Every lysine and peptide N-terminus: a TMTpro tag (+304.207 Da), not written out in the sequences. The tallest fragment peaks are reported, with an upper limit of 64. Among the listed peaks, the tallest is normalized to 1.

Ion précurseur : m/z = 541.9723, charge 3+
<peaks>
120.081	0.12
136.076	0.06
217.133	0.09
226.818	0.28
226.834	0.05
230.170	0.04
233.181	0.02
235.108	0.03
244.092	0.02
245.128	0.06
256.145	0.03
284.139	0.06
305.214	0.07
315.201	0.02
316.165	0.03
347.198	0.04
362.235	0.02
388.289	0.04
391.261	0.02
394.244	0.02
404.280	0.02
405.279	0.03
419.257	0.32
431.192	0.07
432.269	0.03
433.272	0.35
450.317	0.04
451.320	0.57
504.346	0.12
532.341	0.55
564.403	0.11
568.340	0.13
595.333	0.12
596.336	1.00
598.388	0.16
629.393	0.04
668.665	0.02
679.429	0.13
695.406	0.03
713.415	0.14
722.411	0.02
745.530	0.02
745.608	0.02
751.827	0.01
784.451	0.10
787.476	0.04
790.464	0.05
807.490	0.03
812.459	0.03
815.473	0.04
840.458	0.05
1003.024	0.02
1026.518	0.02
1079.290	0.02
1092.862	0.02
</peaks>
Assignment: GAYPFADFK
ID confidence: confident
Molecular formula: C66[13C]14H116N12[15N]4O19
Explained intensity: 56%
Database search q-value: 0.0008
Protein's organism: Bdellovibrio bacteriovorus
Precursor neutral mass: 1622.895 Da
Order not shown by the fragments: P4-F5
Matched peaks:
ion	m/z
y1	451.320
y2	598.388
y3	713.415
y4	784.451
b1	362.235
b2	433.272
b3	596.336
b5	840.458
b7	1026.518
y3-H2O	695.406
a2	405.279
a3	568.340
prec++	812.459
int. PF-CO	217.133
int. AY	235.108
int. PF	245.128
int. PFA	316.165
int. PFAD	431.192
imm. F	120.081
imm. Y	136.076
tag ion	305.214

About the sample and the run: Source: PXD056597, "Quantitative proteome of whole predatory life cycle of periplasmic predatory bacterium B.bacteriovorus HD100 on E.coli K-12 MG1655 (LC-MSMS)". Sample species: Bdellovibrio bacteriovorus HD100. Experimental condition: strain: HD100 and K-12 MG1655; material: cell pellet; genotype: wild type; medium: Ca/HEPES buffer. Cleaved with trypsin. Instrument | Orbitrap Fusion Lumos.